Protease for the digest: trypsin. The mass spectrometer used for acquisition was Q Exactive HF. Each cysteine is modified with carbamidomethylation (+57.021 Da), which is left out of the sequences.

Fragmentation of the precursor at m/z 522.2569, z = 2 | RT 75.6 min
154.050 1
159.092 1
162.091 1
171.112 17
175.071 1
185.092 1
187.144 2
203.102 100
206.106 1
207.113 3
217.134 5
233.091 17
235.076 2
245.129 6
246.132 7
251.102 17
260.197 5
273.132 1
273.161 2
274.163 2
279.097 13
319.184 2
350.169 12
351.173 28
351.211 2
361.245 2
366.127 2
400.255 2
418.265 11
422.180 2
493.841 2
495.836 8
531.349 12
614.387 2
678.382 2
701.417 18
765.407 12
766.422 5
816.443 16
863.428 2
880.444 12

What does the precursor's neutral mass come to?
It is 1042.499 Da, since (m/z − 1.00728) × 2 gives that value.

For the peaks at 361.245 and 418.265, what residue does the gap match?
The interval measures 57.020 and matches glycine (G), residue mass 57.021.

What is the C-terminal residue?
Lysine [K].

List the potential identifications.
YDSM[+15.9949]LGTLK - 99%

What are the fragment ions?
a2 251.102
y2 260.197
b2 279.097
y3 361.245
b3 366.127
y4-H2O 400.255
y4 418.265
y5 531.349
y6-CH4SO 614.387
y6 678.382
y7-CH4SO 701.417
y7 765.407
y8-CH4SO 816.443
y8-NH3 863.428
y8 880.444

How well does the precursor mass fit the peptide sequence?
We calculate m/z 522.2575, so the error is -1.2 ppm.

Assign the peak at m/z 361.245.
m/z 361.245 represents y3, namely the last 3 residues (TLK), charge 1+.